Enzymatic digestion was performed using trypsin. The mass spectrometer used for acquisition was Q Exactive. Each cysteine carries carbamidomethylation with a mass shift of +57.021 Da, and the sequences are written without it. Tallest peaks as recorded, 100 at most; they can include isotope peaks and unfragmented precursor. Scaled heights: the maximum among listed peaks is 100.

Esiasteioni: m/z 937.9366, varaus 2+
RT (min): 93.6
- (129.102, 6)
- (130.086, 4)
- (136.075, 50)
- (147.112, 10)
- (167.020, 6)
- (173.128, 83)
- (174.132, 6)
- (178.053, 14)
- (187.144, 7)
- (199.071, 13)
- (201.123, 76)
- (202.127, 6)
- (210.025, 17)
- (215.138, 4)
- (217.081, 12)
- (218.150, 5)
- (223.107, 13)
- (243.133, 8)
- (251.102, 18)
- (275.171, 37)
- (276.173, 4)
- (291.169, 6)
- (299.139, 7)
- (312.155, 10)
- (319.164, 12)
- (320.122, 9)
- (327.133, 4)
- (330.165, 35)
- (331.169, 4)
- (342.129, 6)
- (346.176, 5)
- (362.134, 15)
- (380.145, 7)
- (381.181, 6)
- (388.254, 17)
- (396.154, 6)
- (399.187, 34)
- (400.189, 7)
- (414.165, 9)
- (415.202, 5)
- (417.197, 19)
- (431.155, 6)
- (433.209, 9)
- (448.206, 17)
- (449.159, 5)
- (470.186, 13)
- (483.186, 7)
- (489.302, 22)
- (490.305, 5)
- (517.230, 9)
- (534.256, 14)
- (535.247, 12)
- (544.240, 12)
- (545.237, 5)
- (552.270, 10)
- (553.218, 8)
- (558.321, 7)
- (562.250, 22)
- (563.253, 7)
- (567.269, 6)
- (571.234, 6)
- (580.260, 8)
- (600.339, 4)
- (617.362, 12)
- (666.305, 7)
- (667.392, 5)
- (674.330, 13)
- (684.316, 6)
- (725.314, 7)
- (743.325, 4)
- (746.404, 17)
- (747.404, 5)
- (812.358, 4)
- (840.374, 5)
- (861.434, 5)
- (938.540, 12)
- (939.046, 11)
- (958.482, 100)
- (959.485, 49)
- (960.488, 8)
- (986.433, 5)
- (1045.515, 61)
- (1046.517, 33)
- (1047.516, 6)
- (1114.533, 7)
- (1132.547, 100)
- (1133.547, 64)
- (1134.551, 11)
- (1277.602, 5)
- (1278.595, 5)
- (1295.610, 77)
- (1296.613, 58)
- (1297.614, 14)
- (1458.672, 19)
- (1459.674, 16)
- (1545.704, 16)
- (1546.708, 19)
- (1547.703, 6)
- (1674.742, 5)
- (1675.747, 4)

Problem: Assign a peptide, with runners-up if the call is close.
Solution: SLESYYSSPDEQTIGAK 99%

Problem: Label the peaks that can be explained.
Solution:
958.482 → y9+
1132.547 → y11+
173.128 → a2+
1295.610 → y12+
201.123 → b2+
1133.547 → y11+ iso1
1045.515 → y10+
1296.613 → y12+ iso1
136.075 → immonium Y
959.485 → y9+ iso1
275.171 → y3+
330.165 → b3+
399.187 → b4-H2O+
1046.517 → y10+ iso1
562.250 → b5-H2O+
489.302 → y5+
1546.708 → y14+ iso1
417.197 → b4+
1458.672 → y13+
251.102 → int(SY)
746.404 → y7+
388.254 → y4+
1545.704 → y14+
1459.674 → y13+ iso1
362.134 → int(ESY-H2O)
1297.614 → y12+ iso2
470.186 → int(PDEQ)
199.071 → int(ES-H2O)
223.107 → int(SY-CO)
617.362 → y6+
217.081 → int(ES)
1134.551 → y11+ iso2
312.155 → b3-H2O+
147.112 → y1+
414.165 → int(SYY)
243.133 → int(LE)
960.488 → y9+ iso2
580.260 → b5+
380.145 → int(ESY)
1114.533 → y11-H2O+
563.253 → b5-H2O+ iso1
187.144 → int(TI-CO)
400.189 → b4-H2O+ iso1
299.139 → int(YY-CO)
725.314 → b6-H2O+
174.132 → a2+ iso1
129.102 → y1-H2O+
571.234 → int(PDEQT)
1547.703 → y14+ iso2
1047.516 → y10+ iso2
396.154 → int(SYY-H2O)
202.127 → b2+ iso1
342.129 → int(PDE)
684.316 → int(PDEQTI)
747.404 → y7+ iso1
861.434 → y8+
1277.602 → y12-H2O+
218.150 → y2+
1674.742 → y15+
1278.595 → y12-H2O+ iso1
490.305 → y5+ iso1
743.325 → b6+
1675.747 → y15+ iso1
331.169 → b3+ iso1
130.086 → y1-NH3+
327.133 → int(YY)
276.173 → y3+ iso1
215.138 → int(TI)
600.339 → y6-NH3+

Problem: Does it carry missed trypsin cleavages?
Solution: It has none.

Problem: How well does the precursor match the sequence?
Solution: That is an error of +0.3 ppm, since the calculated m/z is 937.9364.

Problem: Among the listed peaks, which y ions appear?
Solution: y1, y2, y3, y4, y5, y6, y7, y8, y9, y10, y11, y12, y13, y14 and y15.

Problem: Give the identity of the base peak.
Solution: That's y9+ at m/z 958.482, in other words the last 9 residues (PDEQTIGAK), charge 1+.